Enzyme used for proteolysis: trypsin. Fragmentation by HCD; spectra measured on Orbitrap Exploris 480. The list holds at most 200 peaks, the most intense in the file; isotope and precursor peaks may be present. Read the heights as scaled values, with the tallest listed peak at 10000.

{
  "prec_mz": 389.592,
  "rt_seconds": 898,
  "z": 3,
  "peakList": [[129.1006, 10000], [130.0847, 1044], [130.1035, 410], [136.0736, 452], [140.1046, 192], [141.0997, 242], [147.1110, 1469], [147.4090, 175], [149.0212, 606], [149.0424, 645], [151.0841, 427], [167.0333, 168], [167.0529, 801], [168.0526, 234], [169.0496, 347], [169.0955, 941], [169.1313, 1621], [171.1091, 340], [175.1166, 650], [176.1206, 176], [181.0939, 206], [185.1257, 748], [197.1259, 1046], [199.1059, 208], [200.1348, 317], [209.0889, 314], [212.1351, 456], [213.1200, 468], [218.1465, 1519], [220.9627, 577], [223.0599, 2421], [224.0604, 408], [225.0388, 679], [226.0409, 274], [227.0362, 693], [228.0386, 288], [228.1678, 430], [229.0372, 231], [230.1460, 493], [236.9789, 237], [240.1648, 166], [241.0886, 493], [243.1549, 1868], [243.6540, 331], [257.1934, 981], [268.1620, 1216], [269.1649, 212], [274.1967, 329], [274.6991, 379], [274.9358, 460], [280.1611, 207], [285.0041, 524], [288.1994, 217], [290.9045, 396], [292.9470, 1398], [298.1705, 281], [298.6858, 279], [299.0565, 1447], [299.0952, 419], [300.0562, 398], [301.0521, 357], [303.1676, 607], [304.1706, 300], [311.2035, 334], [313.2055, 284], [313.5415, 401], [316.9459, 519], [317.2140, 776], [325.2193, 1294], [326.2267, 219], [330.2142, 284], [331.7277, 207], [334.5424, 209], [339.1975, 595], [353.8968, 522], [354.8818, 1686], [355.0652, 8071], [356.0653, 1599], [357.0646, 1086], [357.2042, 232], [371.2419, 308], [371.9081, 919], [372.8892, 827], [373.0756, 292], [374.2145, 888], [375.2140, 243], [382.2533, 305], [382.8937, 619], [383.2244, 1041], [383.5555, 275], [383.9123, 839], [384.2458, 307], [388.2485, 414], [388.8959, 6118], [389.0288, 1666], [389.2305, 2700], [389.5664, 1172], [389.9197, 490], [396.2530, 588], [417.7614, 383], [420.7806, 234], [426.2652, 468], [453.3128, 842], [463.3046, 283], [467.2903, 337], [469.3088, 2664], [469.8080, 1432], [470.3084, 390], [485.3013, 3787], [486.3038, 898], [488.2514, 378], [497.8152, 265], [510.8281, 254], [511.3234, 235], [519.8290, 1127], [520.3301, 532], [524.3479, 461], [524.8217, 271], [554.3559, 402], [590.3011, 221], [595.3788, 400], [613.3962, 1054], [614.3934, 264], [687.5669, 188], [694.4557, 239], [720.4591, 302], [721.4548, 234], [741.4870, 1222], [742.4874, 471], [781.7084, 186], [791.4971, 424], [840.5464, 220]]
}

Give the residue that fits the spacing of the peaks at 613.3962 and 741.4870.
For a gap of 128.0908, the match is lysine (K), with residue mass 128.0950.

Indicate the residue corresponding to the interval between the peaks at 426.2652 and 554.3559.
The two peaks differ by 128.0907; this matches lysine (K), residue mass 128.0950.

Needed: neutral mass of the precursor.
Neutral mass = 3 × (m/z − 1.00728) = 1165.754 Da.

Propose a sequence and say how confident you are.
KTPVKKPAVAK [firm]

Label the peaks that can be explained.
129.1006 (y1-H2O+); 130.0847 (y1-NH3+); 130.1035 (y1-H2O+ isotope); 147.1110 (y1+); 200.1348 (y2-H2O+); 212.1351 (b2-H2O+); 213.1200 (b2-NH3+); 218.1465 (y2+); 230.1460 (b2+); 243.1549 (y5++); 243.6540 (y5++ isotope); 268.1620 (internal PAV); 269.1649 (internal PAV isotope); 280.1611 (internal TPV-H2O); 298.1705 (internal TPV); 298.6858 (y6-NH3++); 313.2055 (y9+++); 317.2140 (y3+); 325.2193 (internal PVK); 339.1975 (internal PAVA); 383.9123 (p-NH3+++); 384.2458 (p-NH3+++ isotope); 396.2530 (internal KPAV); 420.7806 (y8++); 426.2652 (b4+); 453.3128 (internal PVKK); 469.3088 (y9++); 469.8080 (y9++ isotope); 470.3084 (y9++ 2nd isotope); 485.3013 (y5+); 486.3038 (y5+ isotope); 510.8281 (b10++); 519.8290 (y10++); 520.3301 (y10++ isotope); 554.3559 (b5+); 613.3962 (y6+); 741.4870 (y7+); 742.4874 (y7+ isotope); 840.5464 (y8+)